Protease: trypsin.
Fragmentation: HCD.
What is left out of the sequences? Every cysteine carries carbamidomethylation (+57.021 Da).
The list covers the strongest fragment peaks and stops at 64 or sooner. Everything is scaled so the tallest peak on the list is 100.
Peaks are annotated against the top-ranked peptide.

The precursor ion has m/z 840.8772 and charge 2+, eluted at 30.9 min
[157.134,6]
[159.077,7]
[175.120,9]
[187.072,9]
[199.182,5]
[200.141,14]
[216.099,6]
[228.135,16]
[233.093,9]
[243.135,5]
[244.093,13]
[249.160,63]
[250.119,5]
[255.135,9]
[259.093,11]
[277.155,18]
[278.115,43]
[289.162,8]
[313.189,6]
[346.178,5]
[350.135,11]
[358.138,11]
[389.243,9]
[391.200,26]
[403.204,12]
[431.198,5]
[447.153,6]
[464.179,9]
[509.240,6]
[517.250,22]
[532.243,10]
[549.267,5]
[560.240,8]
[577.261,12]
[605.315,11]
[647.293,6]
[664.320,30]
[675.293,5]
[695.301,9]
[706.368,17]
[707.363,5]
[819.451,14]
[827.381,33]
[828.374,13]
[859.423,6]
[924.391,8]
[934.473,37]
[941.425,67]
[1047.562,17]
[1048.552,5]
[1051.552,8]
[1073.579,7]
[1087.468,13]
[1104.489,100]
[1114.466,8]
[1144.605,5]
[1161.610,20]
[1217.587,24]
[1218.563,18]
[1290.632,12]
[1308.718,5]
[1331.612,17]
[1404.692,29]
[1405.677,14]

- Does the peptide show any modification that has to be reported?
  The answer is no.

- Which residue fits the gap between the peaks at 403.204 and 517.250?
  The match is asparagine (N): gap 114.046, residue mass 114.043.

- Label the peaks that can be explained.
  y1 at 175.12, y2 at 289.16, y3 at 403.20, y4 at 517.25, y5 at 664.32, y6 at 827.38, y7 at 941.43, y8 at 1104.49, y9 at 1217.59, y10 at 1331.61, b2 at 187.07, b3 at 350.14, b4 at 464.18, b5 at 577.26, y5-NH3 at 647.29, y7-NH3 at 924.39, y8-NH3 at 1087.47, b4-NH3 at 447.15, b5-NH3 at 560.24, a2 at 159.08, a5 at 549.27, NL-CO internal at 200.14, NL internal at 228.14, YN-CO internal at 250.12, YN internal at 278.12

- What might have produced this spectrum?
  GEYNLYNYFNNNR - confident
Looks chimeric with: YINENIDLTSELEK (2+, m/z 840.92): b2 at 277.16, y3 at 389.24, b3 at 391.20, y5 at 605.32, y6 at 706.37, y7 at 819.45, y8 at 934.47, y9 at 1047.56, y10 at 1161.61, y12 at 1404.69